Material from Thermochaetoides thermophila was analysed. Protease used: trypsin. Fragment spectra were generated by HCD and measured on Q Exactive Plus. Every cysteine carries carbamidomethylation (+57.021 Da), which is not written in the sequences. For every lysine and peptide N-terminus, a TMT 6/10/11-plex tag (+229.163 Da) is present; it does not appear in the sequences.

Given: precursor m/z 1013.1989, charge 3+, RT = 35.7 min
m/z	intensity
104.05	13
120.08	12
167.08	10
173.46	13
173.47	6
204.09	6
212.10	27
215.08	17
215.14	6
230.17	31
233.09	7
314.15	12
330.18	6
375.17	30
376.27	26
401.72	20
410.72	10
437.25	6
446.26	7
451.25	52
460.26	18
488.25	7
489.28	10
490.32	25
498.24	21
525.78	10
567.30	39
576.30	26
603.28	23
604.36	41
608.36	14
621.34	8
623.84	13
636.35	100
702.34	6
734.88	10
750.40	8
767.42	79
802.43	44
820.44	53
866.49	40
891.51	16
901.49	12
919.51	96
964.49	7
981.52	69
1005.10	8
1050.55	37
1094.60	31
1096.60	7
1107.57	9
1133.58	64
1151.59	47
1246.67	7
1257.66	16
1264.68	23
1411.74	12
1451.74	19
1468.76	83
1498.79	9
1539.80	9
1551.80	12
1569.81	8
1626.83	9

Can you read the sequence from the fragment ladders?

The precursor m/z of 1013.1989 at charge 3+ translates to a neutral mass of 3036.575 Da.

The y ions, taken from the C-terminus, build up from water plus a proton (19.018):
y1 376.27: +357.25 = K(+229.16)
y2 490.32: +114.05 = N
y3 604.36: +114.04 = N
y4 767.42: +163.06 = Y
y5 866.49: +99.07 = V
y6 981.52: +115.03 = D
y7 1094.60: +113.08 = L/I
y8 1257.66: +163.06 = Y
y10 1468.76: +211.10 = tentatively N + P, order unknown
y11 1539.80: +71.04 = A
y12 1626.83: +87.03 = S
Step from the final y ion to the whole peptide (MH+): 1410.75 = residues not identified by this step

b ladder from the N-terminus, baseline proton = 1.007:
b? 489.28: +488.27 = tentatively C(+57.02) + V, or M + Q, after taking off the terminal +229.16, order unknown
b? 636.35: +147.07 = F
b? 820.44: +184.09 = tentatively P + S, order unknown
b? 919.51: +99.07 = V
b? 1050.55: +131.04 = M
b? 1151.59: +101.04 = T
b? 1264.68: +113.09 = L/I
b? 1411.74: +147.06 = F
b? 1498.79: +87.05 = S

That gives [488.27 Da]F[184.09 Da]VMTLFSA[211.10 Da]YLDVYNNK; these steps do not settle the rest. L stands for leucine or isoleucine, which have the same mass.

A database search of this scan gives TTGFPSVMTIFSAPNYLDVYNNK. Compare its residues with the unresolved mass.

Gap 488.27 -> [TMT6plex]-TTG (488.280)
Gap 184.09 -> PS (184.085)
Gap 211.10 -> PN (211.096)
Total: 3036.567 Da calculated, 3036.575 Da from the precursor.

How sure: 99%
Fragment ions: Imm-M 104.05; Imm-F 120.08; internal PN 212.10; internal MT-H2O 215.08; internal TI 215.14; whole tag 230.17; internal MT 233.09; internal PNY 375.17; y1+ 376.27; internal PNYL 488.25; b3+ 489.28; y2+ 490.32; internal PNYLD 603.28; y3+ 604.36; a4+ 608.36; b4+ 636.35; internal PNYLDV 702.34; y10++ 734.88; y4-NH3+ 750.40; y4+ 767.42; b6-H2O+ 802.43; b6+ 820.44; y5+ 866.49; a7+ 891.51; b7-H2O+ 901.49; b7+ 919.51; y6-NH3+ 964.49; y6+ 981.52; b8+ 1050.55; y7+ 1094.60; b9-H2O+ 1133.58; b9+ 1151.59; b10-H2O+ 1246.67; y8+ 1257.66; b10+ 1264.68; b11+ 1411.74; y10-NH3+ 1451.74; y10+ 1468.76; b12+ 1498.79; y11+ 1539.80; b13-H2O+ 1551.80; b13+ 1569.81; y12+ 1626.83